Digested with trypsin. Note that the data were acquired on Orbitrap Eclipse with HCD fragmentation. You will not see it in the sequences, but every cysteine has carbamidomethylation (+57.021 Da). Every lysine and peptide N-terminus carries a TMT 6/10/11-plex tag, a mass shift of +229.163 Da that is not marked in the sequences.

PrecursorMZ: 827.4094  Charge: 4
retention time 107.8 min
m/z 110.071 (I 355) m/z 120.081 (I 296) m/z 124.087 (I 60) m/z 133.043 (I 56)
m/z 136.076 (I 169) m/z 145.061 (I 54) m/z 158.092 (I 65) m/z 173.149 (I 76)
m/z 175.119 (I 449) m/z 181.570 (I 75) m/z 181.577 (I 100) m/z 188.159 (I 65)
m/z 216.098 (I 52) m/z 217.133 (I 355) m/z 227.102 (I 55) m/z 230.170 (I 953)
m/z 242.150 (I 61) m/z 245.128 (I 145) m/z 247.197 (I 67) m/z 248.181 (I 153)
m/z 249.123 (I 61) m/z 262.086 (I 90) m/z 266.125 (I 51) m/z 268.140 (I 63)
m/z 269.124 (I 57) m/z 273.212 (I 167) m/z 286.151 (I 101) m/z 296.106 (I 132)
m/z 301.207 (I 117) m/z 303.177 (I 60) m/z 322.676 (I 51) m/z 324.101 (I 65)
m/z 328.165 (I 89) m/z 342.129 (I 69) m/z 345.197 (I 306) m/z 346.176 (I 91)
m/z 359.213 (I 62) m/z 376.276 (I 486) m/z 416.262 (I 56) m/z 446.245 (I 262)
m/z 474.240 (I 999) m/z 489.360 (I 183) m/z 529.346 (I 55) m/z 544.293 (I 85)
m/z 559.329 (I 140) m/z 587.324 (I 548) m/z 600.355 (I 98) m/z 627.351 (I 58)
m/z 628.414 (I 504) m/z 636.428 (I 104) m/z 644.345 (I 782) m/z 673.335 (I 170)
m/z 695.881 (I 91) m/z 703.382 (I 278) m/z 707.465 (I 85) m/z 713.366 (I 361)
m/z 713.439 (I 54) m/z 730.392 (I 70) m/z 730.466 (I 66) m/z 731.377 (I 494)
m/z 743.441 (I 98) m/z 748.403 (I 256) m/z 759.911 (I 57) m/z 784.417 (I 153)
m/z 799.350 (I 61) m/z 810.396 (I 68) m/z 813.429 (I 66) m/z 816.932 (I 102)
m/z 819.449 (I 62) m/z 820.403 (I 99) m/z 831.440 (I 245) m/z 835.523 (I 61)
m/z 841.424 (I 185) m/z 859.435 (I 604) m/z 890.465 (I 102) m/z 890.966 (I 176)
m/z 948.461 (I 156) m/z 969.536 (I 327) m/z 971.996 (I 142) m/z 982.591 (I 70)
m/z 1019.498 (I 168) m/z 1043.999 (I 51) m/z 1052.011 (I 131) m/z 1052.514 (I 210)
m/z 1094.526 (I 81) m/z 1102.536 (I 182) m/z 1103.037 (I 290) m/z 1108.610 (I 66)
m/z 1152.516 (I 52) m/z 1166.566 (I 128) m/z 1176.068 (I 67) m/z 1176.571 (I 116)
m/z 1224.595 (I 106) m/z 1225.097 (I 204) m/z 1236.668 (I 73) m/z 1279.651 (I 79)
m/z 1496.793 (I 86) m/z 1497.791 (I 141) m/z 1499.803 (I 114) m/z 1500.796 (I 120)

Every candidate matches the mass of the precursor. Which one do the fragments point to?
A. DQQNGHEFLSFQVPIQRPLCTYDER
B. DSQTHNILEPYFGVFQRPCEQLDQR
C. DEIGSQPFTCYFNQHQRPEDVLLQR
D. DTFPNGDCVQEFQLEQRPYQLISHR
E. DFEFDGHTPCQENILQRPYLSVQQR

C fits best. Per candidate, the matched b and y ions number 3 for A, 3 for B, 23 for C, 3 for D and 3 for E.

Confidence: 99%
Labelled peaks: y1 175.119 | y2 303.177 | y3 416.262 | y4 529.346 | y5 628.414 | y6 743.441 | y8 969.536 | y10++ 627.351 | y11++ 695.881 | y12++ 759.911 | y13++ 816.932 | y14++ 890.465 | y15++ 971.996 | y16++ 1052.011 | y17++ 1102.536 | y18++ 1176.068 | y19++ 1224.595 | b1 345.197 | b2 474.240 | b3 587.324 | b4 644.345 | b5 731.377 | b6 859.435 | y1-NH3 158.092 | y2-NH3 286.151 | y9-NH3 1108.610 | y10-NH3 1236.668 | y12-H2O 1500.796 | b5-H2O 713.366 | b6-H2O 841.424 | a2 446.245 | a3 559.329 | a5 703.382 | a6 831.440 | internal GS 145.061 | internal SQ 216.098 | internal PF-CO 217.133 | internal PE 227.102 | internal LQ 242.150 | internal PF 245.128 | internal FT 249.123 | internal TC 262.086 | internal QH 266.125 | internal CY-CO 296.106 | internal CY 324.101 | internal PFT-H2O 328.165 | internal PED 342.129 | internal PFT 346.176 | immonium H 110.071 | immonium F 120.081 | immonium C(cam) 133.043 | immonium Y 136.076 | intact tag 230.170 | y14++ isotope 890.966 | y16++ isotope 1052.514 | y17++ isotope 1103.037 | y18++ isotope 1176.571 | y19++ isotope 1225.097